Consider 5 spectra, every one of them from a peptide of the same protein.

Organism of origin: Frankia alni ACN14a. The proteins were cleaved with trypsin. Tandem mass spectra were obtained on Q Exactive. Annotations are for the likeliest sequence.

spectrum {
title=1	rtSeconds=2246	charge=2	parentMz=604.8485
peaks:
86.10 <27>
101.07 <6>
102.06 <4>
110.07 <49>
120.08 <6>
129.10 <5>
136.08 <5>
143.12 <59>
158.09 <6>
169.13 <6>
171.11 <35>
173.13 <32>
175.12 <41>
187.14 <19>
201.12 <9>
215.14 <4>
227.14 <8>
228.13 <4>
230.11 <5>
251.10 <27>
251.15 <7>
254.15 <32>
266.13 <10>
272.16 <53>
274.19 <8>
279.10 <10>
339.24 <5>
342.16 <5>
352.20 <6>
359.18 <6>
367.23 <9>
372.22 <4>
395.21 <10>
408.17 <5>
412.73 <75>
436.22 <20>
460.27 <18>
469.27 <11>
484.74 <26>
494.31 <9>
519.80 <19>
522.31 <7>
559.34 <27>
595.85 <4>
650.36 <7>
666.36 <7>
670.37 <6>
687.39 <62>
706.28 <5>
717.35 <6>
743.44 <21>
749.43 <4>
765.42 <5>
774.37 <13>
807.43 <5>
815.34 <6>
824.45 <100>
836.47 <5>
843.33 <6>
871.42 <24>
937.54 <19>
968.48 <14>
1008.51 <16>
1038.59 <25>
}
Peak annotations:
175.12 y1 +R
274.19 y2 +V
460.27 y3 +W
559.34 y4 +V
687.39 y5 +Q
824.45 y6 +H
412.73 y6^2
937.54 y7 +I
469.27 y7^2
1038.59 y8 +T
519.80 y8^2
171.11 b2 +GI
272.16 b3 +T
522.31 b5 +IH
650.36 b6 +Q
749.43 b7 +V
158.09 y1-NH3
670.37 y5-NH3
807.43 y6-NH3
254.15 b3-H2O
367.23 b4-H2O
143.12 a2
494.31 a5
595.85 p-H2O^2
187.14 int IT-CO
215.14 int IT
228.13 int QV
251.15 int IH
266.13 int HQ
352.20 int TIH
86.10 L/I immonium
101.07 Q immonium
110.07 H immonium
Top hit: GITIHQVWVR (confidence 99%)
Looks chimeric with: TVGDAVSYIQR (2+, m/z 604.82): b2 201.12, y5 666.36, y6 765.42, y7 836.47, y9 1008.51

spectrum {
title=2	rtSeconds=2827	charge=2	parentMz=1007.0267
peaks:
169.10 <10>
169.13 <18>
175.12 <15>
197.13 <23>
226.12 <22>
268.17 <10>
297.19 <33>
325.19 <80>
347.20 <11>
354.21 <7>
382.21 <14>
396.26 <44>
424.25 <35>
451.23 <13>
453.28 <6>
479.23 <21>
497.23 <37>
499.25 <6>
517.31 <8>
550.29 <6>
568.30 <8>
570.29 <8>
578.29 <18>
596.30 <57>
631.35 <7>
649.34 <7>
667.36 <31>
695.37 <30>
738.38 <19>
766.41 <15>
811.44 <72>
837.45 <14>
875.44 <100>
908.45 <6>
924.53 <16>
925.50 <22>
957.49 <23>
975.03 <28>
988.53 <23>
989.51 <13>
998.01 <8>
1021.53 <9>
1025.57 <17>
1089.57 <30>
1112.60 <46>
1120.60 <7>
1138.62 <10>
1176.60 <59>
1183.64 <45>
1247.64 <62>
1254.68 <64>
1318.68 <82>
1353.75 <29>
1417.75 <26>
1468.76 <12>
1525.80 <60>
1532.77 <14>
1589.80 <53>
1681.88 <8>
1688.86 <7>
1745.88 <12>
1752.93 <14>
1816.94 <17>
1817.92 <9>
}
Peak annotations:
175.12 y1 +R
347.20 y3 +TA
517.31 y5 +GL
631.35 y6 +N
875.44 y8 +PM(ox)
988.53 y9 +L
1089.57 y10 +T
1176.60 y11 +S
1247.64 y12 +A
1318.68 y13 +A
1417.75 y14 +V
1532.77 y15 +D
1589.80 y16 +G
1688.86 y17 +V
1745.88 y18 +G
957.49 y20^2 +PA
197.13 b2 +VP
268.17 b3 +A
325.19 b4 +G
424.25 b5 +V
596.30 b7 +GD
695.37 b8 +V
766.41 b9 +A
837.45 b10 +A
811.44 y8-CH4SO
924.53 y9-CH4SO
1025.57 y10-CH4SO
1112.60 y11-CH4SO
1183.64 y12-CH4SO
1254.68 y13-CH4SO
1353.75 y14-CH4SO
1525.80 y16-CH4SO
1681.88 y18-CH4SO
1752.93 y19-CH4SO
925.50 y20-CH4SO^2
578.29 b7-H2O
1120.60 b13-H2O
169.13 a2
297.19 a4
396.26 a5
568.30 a7
975.03 p-CH4SO^2
998.01 p-H2O^2
169.10 int PA
226.12 int PAG
497.23 int PAGVGD
Top hit: VPAGVGDVAASTLPM(ox)NGLTAR (confidence 99%)

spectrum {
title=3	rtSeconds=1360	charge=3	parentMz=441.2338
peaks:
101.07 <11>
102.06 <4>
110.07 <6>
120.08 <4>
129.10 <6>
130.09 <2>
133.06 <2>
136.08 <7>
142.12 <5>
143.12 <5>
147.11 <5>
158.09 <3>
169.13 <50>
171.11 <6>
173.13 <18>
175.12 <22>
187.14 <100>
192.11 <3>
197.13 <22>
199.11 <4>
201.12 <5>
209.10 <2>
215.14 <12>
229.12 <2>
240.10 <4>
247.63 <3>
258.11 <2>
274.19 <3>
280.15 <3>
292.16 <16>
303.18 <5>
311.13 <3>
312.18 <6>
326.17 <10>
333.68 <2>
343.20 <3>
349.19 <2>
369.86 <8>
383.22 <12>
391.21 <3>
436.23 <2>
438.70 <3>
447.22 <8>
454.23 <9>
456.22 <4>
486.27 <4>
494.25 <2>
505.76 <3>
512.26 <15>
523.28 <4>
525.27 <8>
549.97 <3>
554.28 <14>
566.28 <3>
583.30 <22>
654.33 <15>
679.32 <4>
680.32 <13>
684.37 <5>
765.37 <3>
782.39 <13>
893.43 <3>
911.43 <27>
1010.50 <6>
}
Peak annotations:
175.12 y1 +R
312.18 y2 +H
383.22 y3 +A
192.11 y3^2
512.26 y4 +E
654.33 y6 +AA
782.39 y7 +Q
911.43 y8 +E
456.22 y8^2
505.76 y9^2 +V
554.28 y10^2 +P
369.86 y10^3
215.14 b2 +TI
158.09 y1-NH3
494.25 y4-H2O
247.63 y4-H2O^2
566.28 y5-NH3
765.37 y7-NH3
893.43 y8-H2O
447.22 y8-H2O^2
197.13 b2-H2O
187.14 a2
201.12 int VE-CO
209.10 int AH
229.12 int VE
240.10 int EQ-H2O
258.11 int EQ
326.17 int PVE
454.23 int PVEQ
525.27 int PVEQA
101.07 Q immonium
102.06 E immonium
110.07 H immonium
Top hit: TIPVEQAAEAHR (confidence 99%)

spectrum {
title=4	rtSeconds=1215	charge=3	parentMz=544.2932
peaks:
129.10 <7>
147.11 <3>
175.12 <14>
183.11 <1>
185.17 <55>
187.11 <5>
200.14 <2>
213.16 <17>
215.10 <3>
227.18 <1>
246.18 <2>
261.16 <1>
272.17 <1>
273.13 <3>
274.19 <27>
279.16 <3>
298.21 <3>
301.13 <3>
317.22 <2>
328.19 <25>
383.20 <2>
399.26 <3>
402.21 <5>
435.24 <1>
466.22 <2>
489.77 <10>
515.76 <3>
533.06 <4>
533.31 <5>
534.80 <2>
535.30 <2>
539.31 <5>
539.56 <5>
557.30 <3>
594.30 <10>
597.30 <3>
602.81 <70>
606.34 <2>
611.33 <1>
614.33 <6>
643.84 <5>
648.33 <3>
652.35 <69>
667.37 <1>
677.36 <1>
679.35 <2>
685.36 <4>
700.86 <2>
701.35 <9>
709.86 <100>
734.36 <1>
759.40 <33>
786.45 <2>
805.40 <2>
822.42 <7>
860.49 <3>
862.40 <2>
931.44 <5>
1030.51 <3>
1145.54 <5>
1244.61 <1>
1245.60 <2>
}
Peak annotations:
175.12 y1 +R
274.19 y2 +V
557.30 y5 +PGE
279.16 y5^2
614.33 y6 +G
685.36 y7 +A
822.42 y8 +H
489.77 y9^2 +R
602.81 y11^2 +PE
652.35 y12^2 +V
435.24 y12^3
709.86 y13^2 +D
759.40 y14^2 +V
213.16 b2 +IV
328.19 b3 +D
679.35 b13^2
597.30 y6-NH3
805.40 y8-NH3
594.30 y11-NH3^2
643.84 y12-NH3^2
700.86 y13-H2O^2
701.35 y13-NH3^2
185.17 a2
187.11 int VD-CO
215.10 int VD
383.20 int PER
Top hit: IVDVPERHAGPGEVR (confidence 99%)

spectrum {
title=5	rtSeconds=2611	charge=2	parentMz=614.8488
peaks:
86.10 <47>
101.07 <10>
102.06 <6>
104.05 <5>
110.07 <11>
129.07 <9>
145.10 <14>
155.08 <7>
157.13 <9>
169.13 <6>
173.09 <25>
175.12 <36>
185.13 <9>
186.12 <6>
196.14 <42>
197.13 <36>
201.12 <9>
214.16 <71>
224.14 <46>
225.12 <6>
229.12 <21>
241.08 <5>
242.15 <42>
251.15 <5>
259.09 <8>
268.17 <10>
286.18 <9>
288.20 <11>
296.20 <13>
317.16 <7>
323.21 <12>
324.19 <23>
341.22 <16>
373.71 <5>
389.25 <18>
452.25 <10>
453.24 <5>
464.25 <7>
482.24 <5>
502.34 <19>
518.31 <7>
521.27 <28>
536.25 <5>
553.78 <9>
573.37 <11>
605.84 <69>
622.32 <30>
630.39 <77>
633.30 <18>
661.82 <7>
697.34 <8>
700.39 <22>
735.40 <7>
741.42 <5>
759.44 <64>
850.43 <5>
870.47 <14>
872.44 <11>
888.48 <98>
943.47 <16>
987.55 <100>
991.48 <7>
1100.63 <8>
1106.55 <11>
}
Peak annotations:
175.12 y1 +R
288.20 y2 +L
389.25 y3 +T
502.34 y4 +L
573.37 y5 +A
630.39 y6 +G
759.44 y7 +E
888.48 y8 +E
987.55 y9 +V
1100.63 y10 +L
242.15 b2 +QL
341.22 b3 +V
741.42 y7-H2O
870.47 y8-H2O
224.14 b2-H2O
225.12 b2-NH3
323.21 b3-H2O
324.19 b3-NH3
452.25 b4-H2O
453.24 b4-NH3
101.07 a1
214.16 a2
605.84 p-H2O^2
129.07 int GA
157.13 int AL-CO
185.13 int AL
201.12 int VE-CO
229.12 int VE
241.08 int EE-H2O
259.09 int EE
86.10 L/I immonium
102.06 E immonium
Top hit: QLVEEGALTLR (confidence 99%)
Looks chimeric with: TALAGDPDDLIK (2+, m/z 614.82): b2 173.09, b3 286.18, y6 700.39, y8 872.44, y9 943.47

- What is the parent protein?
  Zinc-binding oxidoreductase (FRAAL1683, Q0RQ40).

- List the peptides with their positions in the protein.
  IVDVPERHAGPGEVR (14-28), VPAGVGDVAASTLPMNGLTAR (113-133), GITIHQVWVR (246-255), QLVEEGALTLR (269-279), TIPVEQAAEAHR (283-294).

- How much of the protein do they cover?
  69 of its 309 residues (22%).